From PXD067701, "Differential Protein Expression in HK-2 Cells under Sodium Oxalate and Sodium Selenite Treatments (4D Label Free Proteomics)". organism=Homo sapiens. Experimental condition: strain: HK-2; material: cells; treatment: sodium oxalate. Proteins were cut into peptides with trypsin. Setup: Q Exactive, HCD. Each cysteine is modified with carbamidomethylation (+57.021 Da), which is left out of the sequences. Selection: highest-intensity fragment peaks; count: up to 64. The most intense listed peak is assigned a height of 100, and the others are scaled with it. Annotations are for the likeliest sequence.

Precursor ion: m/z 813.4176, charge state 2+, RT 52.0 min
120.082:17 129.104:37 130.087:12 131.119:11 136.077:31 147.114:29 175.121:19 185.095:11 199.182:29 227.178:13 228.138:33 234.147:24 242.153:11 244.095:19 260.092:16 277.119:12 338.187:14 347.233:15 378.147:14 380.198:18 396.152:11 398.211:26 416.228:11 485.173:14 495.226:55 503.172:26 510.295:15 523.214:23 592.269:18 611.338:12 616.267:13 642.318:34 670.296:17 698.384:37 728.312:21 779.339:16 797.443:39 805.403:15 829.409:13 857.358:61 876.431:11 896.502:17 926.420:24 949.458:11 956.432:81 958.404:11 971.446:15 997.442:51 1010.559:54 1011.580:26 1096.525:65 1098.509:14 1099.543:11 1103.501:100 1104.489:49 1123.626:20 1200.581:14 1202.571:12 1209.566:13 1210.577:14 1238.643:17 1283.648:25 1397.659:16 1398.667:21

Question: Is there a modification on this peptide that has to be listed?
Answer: No, nothing to report.

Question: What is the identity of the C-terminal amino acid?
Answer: K, lysine.

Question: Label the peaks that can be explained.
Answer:
1010.559,y9
997.442,b10-H2O
797.443,y7
698.384,y6
129.104,y1-H2O
136.077,imm. Y
147.114,y1
503.172,b5
234.147,y2
1123.626,y10
896.502,y8
1238.643,y11
260.092,b3
347.233,y3
510.295,y4
1098.509,b11-H2O
485.173,b5-H2O
616.267,b6
130.087,y1-NH3
611.338,y5

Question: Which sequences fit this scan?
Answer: SGDQDINVVSTYISK (0.99)

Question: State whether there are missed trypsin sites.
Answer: Zero.

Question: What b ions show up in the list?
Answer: b3, b5 and b6.